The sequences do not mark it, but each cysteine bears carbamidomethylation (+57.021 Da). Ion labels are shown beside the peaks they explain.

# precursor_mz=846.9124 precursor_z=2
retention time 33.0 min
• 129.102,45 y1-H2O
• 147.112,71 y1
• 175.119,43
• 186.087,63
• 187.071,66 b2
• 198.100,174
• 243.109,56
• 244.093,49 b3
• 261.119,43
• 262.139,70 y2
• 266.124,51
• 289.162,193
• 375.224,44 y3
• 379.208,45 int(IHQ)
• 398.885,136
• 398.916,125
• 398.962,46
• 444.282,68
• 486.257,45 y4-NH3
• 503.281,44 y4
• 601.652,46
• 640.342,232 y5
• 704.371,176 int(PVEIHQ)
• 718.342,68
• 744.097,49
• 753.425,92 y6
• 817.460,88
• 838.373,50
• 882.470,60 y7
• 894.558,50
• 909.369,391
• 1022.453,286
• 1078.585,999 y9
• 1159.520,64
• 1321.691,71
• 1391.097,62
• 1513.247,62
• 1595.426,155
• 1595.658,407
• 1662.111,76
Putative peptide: ADGQNEPVEIHQIDK
How sure: 99%
PTMs: none; Formula: C71H113N21O27; Monoisotopic mass: 1691.8115 Da; Precursor error: -0.7 ppm; Intensity explained: 41%; Bond coverage: 10 of 14

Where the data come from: Organism: Schistosoma mansoni. Reanalysis of shotgun proteomics data from dissected esophageal fragments of adult Schistosoma mansoni worms, aimed at characterising esophageal gland proteins (such as MEG proteins) as potential vaccine antigens. The original design compared esophageal fragments with the posterior male body as a reference proteome. Conditions of this sample: material: esophageal fragment of adult worm; time: adult, 45 days after mouse infection. Digestion was done with trypsin. Instrument | Q Exactive HF.